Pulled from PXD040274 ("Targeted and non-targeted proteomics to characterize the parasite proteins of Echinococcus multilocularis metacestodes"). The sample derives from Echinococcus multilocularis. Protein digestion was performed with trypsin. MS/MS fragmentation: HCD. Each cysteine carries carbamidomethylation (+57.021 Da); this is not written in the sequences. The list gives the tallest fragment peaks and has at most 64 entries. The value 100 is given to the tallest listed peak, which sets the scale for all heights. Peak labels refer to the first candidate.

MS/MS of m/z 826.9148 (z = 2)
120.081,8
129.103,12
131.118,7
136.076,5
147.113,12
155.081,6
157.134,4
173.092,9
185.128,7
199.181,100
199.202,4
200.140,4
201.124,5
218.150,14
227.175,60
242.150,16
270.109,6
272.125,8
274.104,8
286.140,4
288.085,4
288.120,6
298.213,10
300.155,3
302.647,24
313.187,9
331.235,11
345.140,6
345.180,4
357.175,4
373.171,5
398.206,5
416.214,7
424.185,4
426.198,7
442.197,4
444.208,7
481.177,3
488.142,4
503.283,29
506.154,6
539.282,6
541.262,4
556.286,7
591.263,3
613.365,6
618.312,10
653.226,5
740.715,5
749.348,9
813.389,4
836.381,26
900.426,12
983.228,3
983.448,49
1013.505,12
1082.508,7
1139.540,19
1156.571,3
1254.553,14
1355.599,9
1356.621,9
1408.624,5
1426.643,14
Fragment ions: 147.11 y1, 218.15 y2, 331.24 y3, 503.28 y5, 618.31 y6, 749.35 y7, 836.38 y8, 983.45 y9, 1082.51 y10, 1139.54 y11, 1254.55 y12, 1355.60 y13, 1426.64 y14, 227.18 b2, 298.21 b3, 129.10 y1-H2O, 200.14 y2-H2O, 201.12 y2-NH3, 1408.62 y14-H2O, 199.18 a2, 155.08 internal AT-H2O, 157.13 internal IA-CO, 173.09 internal AT, 185.13 internal IA, 270.11 internal ATD-H2O, 272.13 internal DGV, 274.10 internal TDG, 286.14 internal GDI, 288.09 internal DGD, 288.12 internal ATD, 300.16 internal DIA, 345.14 internal ATDG, 357.18 internal GDIA, 373.17 internal TDGV, 481.18 internal FSMD, 120.08 imm. F
Leading candidate: LIATDGVFSMDGDIAK
P(correct): 0.99
Molecular formula: C72H117N17O25S | Calculated mass: 1651.8127 Da | Precursor mass error: +1.4 ppm | Explained intensity: 73% | Bonds covered: 13 of 15 | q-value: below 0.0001 | Protein match: 2 amino 3 ketobutyrate coenzyme A ligase (EmuJ_000107200, A0A087VY86) | Taxon: Echinococcus multilocularis | Order not fixed by the main ion series: G12-D13